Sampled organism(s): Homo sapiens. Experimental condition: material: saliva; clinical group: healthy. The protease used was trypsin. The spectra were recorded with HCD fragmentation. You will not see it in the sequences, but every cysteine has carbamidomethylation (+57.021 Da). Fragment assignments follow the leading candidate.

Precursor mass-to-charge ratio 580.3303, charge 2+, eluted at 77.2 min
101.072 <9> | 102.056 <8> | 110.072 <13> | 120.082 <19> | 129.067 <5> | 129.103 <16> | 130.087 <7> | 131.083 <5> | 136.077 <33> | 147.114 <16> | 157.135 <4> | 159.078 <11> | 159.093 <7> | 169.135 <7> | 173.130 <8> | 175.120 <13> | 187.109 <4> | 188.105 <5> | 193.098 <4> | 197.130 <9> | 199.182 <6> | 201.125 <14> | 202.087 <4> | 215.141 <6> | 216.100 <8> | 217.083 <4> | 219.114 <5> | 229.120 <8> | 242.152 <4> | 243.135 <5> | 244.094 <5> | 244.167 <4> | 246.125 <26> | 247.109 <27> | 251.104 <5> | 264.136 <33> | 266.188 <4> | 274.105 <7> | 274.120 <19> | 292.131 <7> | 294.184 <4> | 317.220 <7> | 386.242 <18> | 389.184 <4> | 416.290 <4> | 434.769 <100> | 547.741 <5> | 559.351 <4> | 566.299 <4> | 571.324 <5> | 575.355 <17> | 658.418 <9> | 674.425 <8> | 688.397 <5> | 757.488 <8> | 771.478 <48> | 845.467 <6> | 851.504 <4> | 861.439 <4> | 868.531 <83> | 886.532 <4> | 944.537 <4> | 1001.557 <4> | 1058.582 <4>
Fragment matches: a1 at 101.07, imm(Y) at 136.08, PV-CO internal at 169.14, VT-CO internal at 173.13, y1 at 175.12, VS internal at 187.11, PV internal at 197.13, VT internal at 201.13, TL internal at 215.14, a2 at 264.14, b2-H2O at 274.12, b2 at 292.13, PPV internal at 294.18, y7^2 at 386.24, b3 at 389.18, y8^2 at 434.77, parent-H2O^2 at 571.32, y5 at 575.36, y6 at 674.43, y7 at 771.48, y8-NH3 at 851.50, y8 at 868.53
Top candidate: QYPPVTLVSR 99%
Modifications: none | Error: +5.5 ppm | Share of listed intensity explained: 59% | Bonds covered: 5 of 9 | Precursor neutral mass: 1158.646 Da